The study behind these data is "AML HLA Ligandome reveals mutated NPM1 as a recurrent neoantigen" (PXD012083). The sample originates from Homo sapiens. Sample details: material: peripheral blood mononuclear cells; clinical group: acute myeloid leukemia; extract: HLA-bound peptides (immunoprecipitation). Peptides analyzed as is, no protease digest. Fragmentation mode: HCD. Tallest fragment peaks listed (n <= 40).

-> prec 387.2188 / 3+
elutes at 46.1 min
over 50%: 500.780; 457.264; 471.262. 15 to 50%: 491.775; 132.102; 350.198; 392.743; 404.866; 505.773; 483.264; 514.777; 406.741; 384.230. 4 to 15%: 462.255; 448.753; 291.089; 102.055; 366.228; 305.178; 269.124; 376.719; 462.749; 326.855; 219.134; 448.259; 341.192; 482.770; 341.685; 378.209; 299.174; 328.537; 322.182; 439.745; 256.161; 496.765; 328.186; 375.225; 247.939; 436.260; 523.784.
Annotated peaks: [(132.102, "y1"), (219.134, "y2"), (350.198, "b5++"), (406.741, "b6++"), (471.262, "b7++"), (514.777, "b8++"), (269.124, "b2-NH3"), (341.192, "b5-H2O++"), (341.685, "b5-NH3++"), (462.255, "b7-H2O++"), (462.749, "b7-NH3++"), (505.773, "b8-H2O++"), (102.055, "a1")]
Match: ERKERLESL - 98%
Modifications: none
Precursor mass error: -1.0 ppm
Order not shown by the fragments: E1-R5